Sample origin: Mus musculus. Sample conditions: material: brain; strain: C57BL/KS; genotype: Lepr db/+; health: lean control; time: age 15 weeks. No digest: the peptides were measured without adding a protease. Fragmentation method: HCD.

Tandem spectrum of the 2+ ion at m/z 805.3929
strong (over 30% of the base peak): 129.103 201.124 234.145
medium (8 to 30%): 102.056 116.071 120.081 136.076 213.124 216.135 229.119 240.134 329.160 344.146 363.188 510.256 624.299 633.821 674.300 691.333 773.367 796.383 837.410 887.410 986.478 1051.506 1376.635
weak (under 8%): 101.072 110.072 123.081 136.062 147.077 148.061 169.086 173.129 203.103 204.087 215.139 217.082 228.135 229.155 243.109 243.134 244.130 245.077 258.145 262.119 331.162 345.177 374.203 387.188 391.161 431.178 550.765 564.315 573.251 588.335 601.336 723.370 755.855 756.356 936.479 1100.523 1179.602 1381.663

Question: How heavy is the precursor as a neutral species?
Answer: 1608.771 Da, the result of (m/z minus 1.00728) times 2.

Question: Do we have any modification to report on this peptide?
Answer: No modification to report.

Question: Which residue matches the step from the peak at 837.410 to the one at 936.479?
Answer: The two peaks differ by 99.069; this matches valine (V), residue mass 99.068.

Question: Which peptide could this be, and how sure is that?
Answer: VEDSKDVNVNFEKS
Match confidence: confident

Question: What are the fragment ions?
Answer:
- y2, 234.15
- y3, 363.19
- y4, 510.26
- y5, 624.30
- y6, 723.37
- y7, 837.41
- y8, 936.48
- y9, 1051.51
- y10, 1179.60
- y11++, 633.82
- y12, 1381.66
- y12++, 691.33
- y13++, 755.86
- b2, 229.12
- b3, 344.15
- b4, 431.18
- b6, 674.30
- b7, 773.37
- b7++, 387.19
- b8, 887.41
- b9, 986.48
- b10, 1100.52
- b10++, 550.77
- b12, 1376.64
- y2-H2O, 216.14
- y3-H2O, 345.18
- a2, 201.12
- parent-H2O++, 796.38
- internal ED-CO, 217.08
- internal EK-H2O, 240.13
- internal KD, 244.13
- internal ED, 245.08
- internal EK, 258.15
- internal NF, 262.12
- internal DSK, 331.16
- internal NFE, 391.16
- E immonium, 102.06
- F immonium, 120.08
- y13++ M+1, 756.36